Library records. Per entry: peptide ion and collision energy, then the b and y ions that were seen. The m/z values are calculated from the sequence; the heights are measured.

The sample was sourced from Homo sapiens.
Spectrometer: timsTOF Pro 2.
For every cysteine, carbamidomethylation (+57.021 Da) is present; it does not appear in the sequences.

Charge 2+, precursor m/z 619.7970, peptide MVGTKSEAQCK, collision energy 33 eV
506.239 43 y4
604.312 57 b6
635.282 38 y5
733.355 70 b7
1008.478 100 y9
1092.481 34 b10
1107.546 49 y10

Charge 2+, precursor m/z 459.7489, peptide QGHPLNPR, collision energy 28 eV
323.146 30 b3
499.299 21 y4
596.352 100 y5
733.410 10 y6
744.379 21 b7

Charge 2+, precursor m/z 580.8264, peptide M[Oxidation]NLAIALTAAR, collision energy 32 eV
262.086 64 b2
418.241 75 y4
531.325 41 y5
559.291 46 b5
602.362 35 y6
715.446 100 y7
786.483 41 y8
899.567 38 y9
1013.610 53 y10

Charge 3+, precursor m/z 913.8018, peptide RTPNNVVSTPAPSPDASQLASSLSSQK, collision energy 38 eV
258.156 45 b2
341.685 74 b6++
362.203 44 y3
391.219 68 b7++
434.735 61 b8++
449.235 25 y4
524.785 68 y10++
562.320 47 y5
569.304 54 b11++
649.352 47 y6
661.333 43 y13++
661.347 50 b13++
682.363 100 b6
709.860 69 y14++
709.873 67 b14++
736.384 33 y7
753.376 36 y15++
781.432 56 b7
801.902 100 y16++
802.905 31 b16++
807.421 41 y8
837.421 51 y17++
868.464 36 b8
885.947 61 y18++
910.450 53 b18++
920.505 31 y9
936.471 45 y19++
969.511 49 b9
1048.563 10 y10
1089.543 69 b22++
1135.595 39 y11
1137.601 77 b11
1206.632 16 y12
1321.659 42 y13
1321.686 33 b13
1418.712 17 y14
1602.797 23 y16

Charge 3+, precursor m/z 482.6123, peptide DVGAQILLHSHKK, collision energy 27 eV
488.309 38 y8++
499.299 33 y4
587.856 20 y10++
616.367 100 y11++
636.358 41 y5
665.901 29 y12++
749.442 26 y6
862.526 14 y7
975.610 11 y8

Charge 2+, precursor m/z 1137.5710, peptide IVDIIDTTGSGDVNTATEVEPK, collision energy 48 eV
244.166 97 y2
441.271 85 b4
554.355 97 b5
702.367 45 y6
773.404 76 y7
874.452 61 y8
988.495 43 y9
1015.531 49 b10
1087.563 100 y10
1259.611 70 y12
1286.647 53 b13
1346.643 93 y13
1403.665 64 y14
1605.760 17 y16

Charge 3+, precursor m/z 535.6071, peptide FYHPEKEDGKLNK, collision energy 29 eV
280.182 41 y5++
311.139 42 b2
448.198 45 b3
466.219 56 b7++
523.733 81 b8++
559.356 33 y5
579.312 70 y10++
616.291 100 b10++
647.841 82 y11++
674.383 44 y6
729.373 33 y12++
729.854 35 b12++
802.388 29 b6
803.426 21 y7
931.521 38 y8
1060.563 47 y9
1157.616 19 y10

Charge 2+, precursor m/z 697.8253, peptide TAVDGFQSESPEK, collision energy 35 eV
460.240 47 y4
589.283 77 y5
676.315 40 y6
804.373 60 y7
1123.490 37 y10
1222.559 53 y11
1248.538 100 b12

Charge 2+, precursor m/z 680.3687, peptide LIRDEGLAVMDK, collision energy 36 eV
262.140 77 y2
383.277 31 b3
393.180 56 y3
492.249 44 y4
498.303 100 b4
563.286 69 y5
684.367 21 b6
733.391 52 y7
797.452 57 b7
862.434 20 y8
868.489 59 b8
967.557 74 b9
1098.598 45 b10
1213.625 35 b11

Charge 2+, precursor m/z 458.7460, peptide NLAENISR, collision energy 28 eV
228.134 11 b2
262.151 10 y2
299.171 12 b3
375.235 14 y3
489.278 31 y4
618.321 62 y5
689.358 100 y6
802.442 29 y7

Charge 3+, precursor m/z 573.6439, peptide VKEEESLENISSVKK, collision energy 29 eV
548.340 99 y5
661.424 56 y6
681.859 100 y12++
702.330 56 b6
746.380 69 y13++
775.467 56 y7
815.415 78 b7
904.510 39 y8
1017.594 53 y9
1058.500 59 b9
1104.626 44 y10
1171.584 32 b10
1233.668 34 y11

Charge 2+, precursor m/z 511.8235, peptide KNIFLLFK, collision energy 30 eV
294.181 56 y2
407.265 24 y3
503.298 27 b4
520.349 64 y4
616.382 52 b5
667.418 77 y5
729.466 36 b6
780.502 84 y6
876.534 48 b7
894.545 100 y7